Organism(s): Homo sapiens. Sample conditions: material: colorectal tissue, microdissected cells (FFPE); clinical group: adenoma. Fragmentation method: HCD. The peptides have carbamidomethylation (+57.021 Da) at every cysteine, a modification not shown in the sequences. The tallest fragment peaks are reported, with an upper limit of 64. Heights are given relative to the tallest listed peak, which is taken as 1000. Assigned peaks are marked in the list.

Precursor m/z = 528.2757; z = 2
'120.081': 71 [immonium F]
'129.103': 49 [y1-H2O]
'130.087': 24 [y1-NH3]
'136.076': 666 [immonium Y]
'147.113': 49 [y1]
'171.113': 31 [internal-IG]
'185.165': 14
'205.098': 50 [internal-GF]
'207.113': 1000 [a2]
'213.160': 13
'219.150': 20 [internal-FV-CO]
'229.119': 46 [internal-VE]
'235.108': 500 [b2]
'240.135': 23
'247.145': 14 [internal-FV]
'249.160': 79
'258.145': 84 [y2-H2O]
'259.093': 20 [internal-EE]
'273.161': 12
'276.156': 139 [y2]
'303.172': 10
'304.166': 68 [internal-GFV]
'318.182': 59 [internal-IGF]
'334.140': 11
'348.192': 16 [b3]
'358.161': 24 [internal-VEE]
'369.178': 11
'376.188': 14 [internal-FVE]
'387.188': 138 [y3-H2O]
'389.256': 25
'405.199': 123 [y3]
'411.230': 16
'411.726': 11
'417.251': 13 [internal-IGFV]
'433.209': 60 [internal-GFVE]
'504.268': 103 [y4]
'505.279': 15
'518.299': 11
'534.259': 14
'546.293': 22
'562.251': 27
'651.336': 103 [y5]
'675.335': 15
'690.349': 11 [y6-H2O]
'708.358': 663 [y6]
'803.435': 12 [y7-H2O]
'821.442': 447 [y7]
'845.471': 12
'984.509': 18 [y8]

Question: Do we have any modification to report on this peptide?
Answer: Negative.

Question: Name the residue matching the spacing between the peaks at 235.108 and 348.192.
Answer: The residue matching the gap of 113.084 is leucine or isoleucine (L/I), residue mass 113.084.

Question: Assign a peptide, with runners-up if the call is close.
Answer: AYIGFVEEK
Conf.: secure, 99%

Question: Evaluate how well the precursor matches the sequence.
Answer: Computed m/z 528.2740, giving +3.2 ppm error.